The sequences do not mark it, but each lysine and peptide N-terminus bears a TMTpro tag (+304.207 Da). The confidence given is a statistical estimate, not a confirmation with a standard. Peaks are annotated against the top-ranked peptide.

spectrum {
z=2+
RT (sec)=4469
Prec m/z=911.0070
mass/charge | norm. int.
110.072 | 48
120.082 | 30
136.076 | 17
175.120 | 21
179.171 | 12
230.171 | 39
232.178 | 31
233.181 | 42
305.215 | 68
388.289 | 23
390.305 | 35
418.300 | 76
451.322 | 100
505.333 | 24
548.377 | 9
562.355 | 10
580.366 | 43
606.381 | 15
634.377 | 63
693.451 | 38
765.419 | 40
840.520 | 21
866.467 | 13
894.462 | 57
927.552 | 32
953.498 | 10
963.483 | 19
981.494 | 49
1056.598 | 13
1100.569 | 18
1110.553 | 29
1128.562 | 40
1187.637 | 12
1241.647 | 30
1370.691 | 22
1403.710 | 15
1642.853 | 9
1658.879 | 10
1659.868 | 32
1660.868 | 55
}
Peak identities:
451.322,y1
580.366,y2
693.451,y3
840.520,y4
927.552,y5
1056.598,y6
1187.637,y7
1403.710,y9
418.300,b1
505.333,b2
634.377,b3
765.419,b4
894.462,b5
981.494,b6
1128.562,b7
1241.647,b8
1370.691,b9
562.355,y2-18
963.483,b6-18
1110.553,b7-18
390.305,a1
606.381,a3
866.467,a5
953.498,a6
1100.569,a7
120.082,Imm-F
305.215,cleaved tag
Sequences that fit:
- LSEMESFLEK [0.99]
Mods: only the fixed ones
Elemental formula: C69[13C]14H135N13[15N]4O25S
Mass error: +5.9 ppm
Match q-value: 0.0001
Order not fixed by the main ion series: none

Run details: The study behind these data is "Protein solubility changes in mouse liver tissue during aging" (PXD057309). Biological source: Mus musculus. Conditions of this sample: run type: fraction series; material: liver; fraction: 48. The peptides result from digestion with trypsin. Spectra were acquired by HCD fragmentation; the instrument was Orbitrap Exploris 480.